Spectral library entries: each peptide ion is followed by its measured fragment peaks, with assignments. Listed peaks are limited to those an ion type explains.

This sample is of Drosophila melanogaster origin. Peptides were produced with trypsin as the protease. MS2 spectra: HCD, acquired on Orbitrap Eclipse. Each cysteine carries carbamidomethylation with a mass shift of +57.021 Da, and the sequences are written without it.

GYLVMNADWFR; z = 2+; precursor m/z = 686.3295
120.081 727 F immonium
136.075 541 Y immonium
159.091 795 W immonium
175.119 256 y1
193.097 395 a2
221.092 386 b2
334.176 476 b3
508.265 212 y3
694.328 180 y5
791.345 103 y6-17
808.374 519 y6
939.412 999 y7
1038.481 697 y8
1151.562 160 y9
Conf.: confident

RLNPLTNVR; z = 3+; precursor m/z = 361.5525
112.087 39 R-17 immonium
157.108 23 y1-18
158.092 50 y1-17
175.119 223 y1
216.098 78 internal TN
242.197 22 a2
257.161 54 y2-17
270.193 69 b2
274.188 35 y2
341.205 14 y6-18^2
356.241 110 a3
367.209 43 b3-17
371.203 27 y3-17
384.235 999 b3
388.230 69 y3
472.251 19 y4-17
481.287 24 b4
489.277 501 y4
584.350 58 y5-18
602.361 34 y5
Conf.: confident

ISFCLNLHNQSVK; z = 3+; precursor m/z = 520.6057
133.043 535 C(cam) immonium
147.113 428 y1
173.128 688 a2
201.123 457 b2
246.181 157 y2
330.181 127 b3-18
333.213 240 y3
388.165 210 internal CLN
395.139 403 internal SFC
461.271 135 y4
526.796 239 y9^2
575.315 646 y5
598.300 186 y10-17^2
606.811 715 y10^2
680.345 428 y11^2
712.373 999 y6
723.861 500 y12^2
724.362 614 y12^2+i
825.457 537 y7
922.472 142 y8-17
939.499 940 y8
1052.582 641 y9
1212.612 297 y10
Conf.: confident

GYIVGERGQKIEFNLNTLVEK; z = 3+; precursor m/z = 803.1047
193.097 999 a2
221.092 793 b2
258.145 571 y2-18
270.182 166 internal IVG
276.156 432 y2
334.177 874 b3
375.224 372 y3
488.308 162 y4
592.332 183 b11-18^2
601.338 303 b11^2
665.859 164 b12^2
703.398 438 y6
816.482 251 y7
930.523 361 y8
951.995 166 b17-17^2
960.494 450 b9
979.523 227 y17-17^2
988.032 458 y17^2
988.534 723 y17^2+i
1037.566 576 y18^2
1038.069 865 y18^2+i
1077.592 436 y9
1088.583 365 b10
1094.109 205 y19^2
1094.610 360 y19^2+i
1206.635 498 y10
Conf.: confident

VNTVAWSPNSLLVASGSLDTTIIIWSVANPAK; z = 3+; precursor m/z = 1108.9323
159.091 185 W immonium
198.087 195 internal NT-18
212.103 213 internal PN
214.118 251 b2
216.098 138 internal NT
297.155 527 b3-18
315.166 569 b3
315.203 999 y3
386.202 435 internal NTVA
396.223 297 b4-18
412.219 350 y4-17
414.234 176 b4
429.245 731 y4
457.275 167 a5
467.261 278 b5-18
485.271 370 b5
500.281 465 y5
525.305 168 internal PNSLL
599.349 365 y6
624.370 218 internal PNSLLV
653.338 312 b6-18
671.350 533 b6
686.381 698 y7
740.372 239 b7-18
758.379 199 b7
855.439 162 b8
872.460 866 y8
985.544 704 y9
1098.626 913 y10
1151.578 145 b11-18
1152.581 163 b11-18+i
1169.598 149 b11
1211.707 409 y11
1212.710 430 y11+i
1312.758 326 y12
1413.808 175 y13
1414.811 258 y13+i
1528.835 494 y14
1529.832 559 y14+i
1785.973 175 y17
1786.977 210 y17+i
1944.046 245 y19
Conf.: confident